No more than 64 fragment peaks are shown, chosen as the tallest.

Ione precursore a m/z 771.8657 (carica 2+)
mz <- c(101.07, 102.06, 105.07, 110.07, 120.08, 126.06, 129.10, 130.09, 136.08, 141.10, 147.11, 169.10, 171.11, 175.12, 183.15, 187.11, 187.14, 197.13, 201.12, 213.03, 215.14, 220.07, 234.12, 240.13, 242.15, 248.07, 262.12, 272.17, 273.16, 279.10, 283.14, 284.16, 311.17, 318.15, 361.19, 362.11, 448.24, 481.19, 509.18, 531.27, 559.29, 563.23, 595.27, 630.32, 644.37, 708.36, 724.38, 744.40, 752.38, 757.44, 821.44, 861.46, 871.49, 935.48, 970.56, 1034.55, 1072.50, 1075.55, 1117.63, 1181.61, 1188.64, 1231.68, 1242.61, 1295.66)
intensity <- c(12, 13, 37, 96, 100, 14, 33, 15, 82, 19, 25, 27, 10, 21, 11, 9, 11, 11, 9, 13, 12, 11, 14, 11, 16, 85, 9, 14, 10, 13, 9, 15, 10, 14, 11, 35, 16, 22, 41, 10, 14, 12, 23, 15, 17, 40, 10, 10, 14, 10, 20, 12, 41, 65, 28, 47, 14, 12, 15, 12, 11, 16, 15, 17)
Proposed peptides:
1. SC(+57.02)NFVNLLM(+15.99)DSVK, probability 99%
Modified residues: carbamidomethylation on C2 and oxidation on M9; Molecular formula: C65H107N17O22S2; Error: -3.2 ppm; Intensity explained: 49%; Bond coverage: 9 of 12; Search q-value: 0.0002; Neutral mass: 1541.717 Da
Annotation:
m/z 120.08: imm F
m/z 129.10: y1-H2O
m/z 130.09: y1-NH3
m/z 147.11: y1
m/z 220.07: a2
m/z 248.07: b2
m/z 361.19: NFV internal
m/z 362.11: b3
m/z 448.24: y4
m/z 481.19: a4
m/z 509.18: b4
m/z 531.27: y5-CH4SO
m/z 595.27: y5
m/z 708.36: y6
m/z 757.44: y7-CH4SO
m/z 821.44: y7
m/z 871.49: y8-CH4SO
m/z 935.48: y8
m/z 970.56: y9-CH4SO
m/z 1034.55: y9
m/z 1117.63: y10-CH4SO
m/z 1295.66: y11

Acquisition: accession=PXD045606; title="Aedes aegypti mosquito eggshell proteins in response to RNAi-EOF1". The sample derives from Aedes aegypti aegypti. Sample conditions: material: eggshell from mature ovarian follicles; extract: 6 M guanidine hydrochloride extraction, gel band; time: 4 days after blood meal. Proteins were digested with trypsin. Instrument | Q Exactive Plus.